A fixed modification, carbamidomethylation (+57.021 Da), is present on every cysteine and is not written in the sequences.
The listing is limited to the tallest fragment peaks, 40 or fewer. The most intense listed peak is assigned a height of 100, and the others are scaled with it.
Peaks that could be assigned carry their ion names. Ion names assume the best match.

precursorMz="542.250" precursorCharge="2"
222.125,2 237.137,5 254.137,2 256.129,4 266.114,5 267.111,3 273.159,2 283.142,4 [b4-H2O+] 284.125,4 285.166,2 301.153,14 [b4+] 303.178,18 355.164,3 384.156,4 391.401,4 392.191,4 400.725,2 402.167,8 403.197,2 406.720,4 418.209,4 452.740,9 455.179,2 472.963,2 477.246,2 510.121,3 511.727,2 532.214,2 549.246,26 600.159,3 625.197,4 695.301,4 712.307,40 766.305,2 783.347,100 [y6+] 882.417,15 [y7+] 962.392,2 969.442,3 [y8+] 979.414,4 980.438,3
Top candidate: GGSVEYTNEK
Estimated probability: 0.90
Matched intensity: 41%
Cleavages seen: 3 of 9
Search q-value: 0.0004
Precursor neutral mass: 1082.485 Da
Order taken from the database: E5-K10

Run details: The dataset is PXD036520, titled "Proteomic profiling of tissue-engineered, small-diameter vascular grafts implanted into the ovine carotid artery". The sample was prepared from Ovis aries. Proteomic profiling of biodegradable small-diameter tissue-engineered vascular grafts explanted from the sheep carotid artery after long-term implantation, to find molecular signatures of graft remodelling or failure. Grafts are compared with intact contralateral carotid arteries from the same animals. Protease used: trypsin. The experiment used timsTOF Pro as its mass spectrometer.